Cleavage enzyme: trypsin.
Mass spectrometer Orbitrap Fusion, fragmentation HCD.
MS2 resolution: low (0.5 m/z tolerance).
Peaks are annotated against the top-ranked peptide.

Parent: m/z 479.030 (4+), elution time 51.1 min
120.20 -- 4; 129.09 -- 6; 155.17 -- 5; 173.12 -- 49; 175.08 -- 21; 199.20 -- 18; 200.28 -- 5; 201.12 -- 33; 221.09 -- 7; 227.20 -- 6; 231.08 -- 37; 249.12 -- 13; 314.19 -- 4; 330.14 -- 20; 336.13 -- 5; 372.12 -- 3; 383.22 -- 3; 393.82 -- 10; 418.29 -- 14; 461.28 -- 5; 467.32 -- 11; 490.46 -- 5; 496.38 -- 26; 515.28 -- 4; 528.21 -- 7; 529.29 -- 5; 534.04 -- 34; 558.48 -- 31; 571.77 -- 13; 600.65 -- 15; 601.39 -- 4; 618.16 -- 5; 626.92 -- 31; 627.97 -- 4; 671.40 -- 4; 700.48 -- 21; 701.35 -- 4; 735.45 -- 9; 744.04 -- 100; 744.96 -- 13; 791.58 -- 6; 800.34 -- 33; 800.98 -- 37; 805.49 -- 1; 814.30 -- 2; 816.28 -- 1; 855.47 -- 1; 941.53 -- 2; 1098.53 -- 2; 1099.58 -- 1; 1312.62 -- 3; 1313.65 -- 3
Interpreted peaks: 120.20 immonium F, 173.12 a2, 175.08 y1, 201.12 b2, 314.19 b3, 393.82 y6++, 418.29 y10+++, 467.32 y11+++ or b12+++, 496.38 b5-H2O or y12+++, 515.28 y4, 534.04 y13+++, 558.48 y9++, 571.77 y14+++, 600.65 y15+++, 626.92 y10++, 671.40 y5, 744.04 y12++, 791.58 y13-H2O++, 800.34 y13++, 1098.53 y9-NH3, 1099.58 y9-NH3 iso1
Peptide call: LSIISFHSLEDRIVKR
Confidence in the match: 0.99
Also possible: n/a
Calculated monoisotopic mass: 1912.0894 Da
Explained intensity: 63%
Neutral mass: 1912.091 Da
Order taken from the database: S5-F6, S8-E10, I13-K15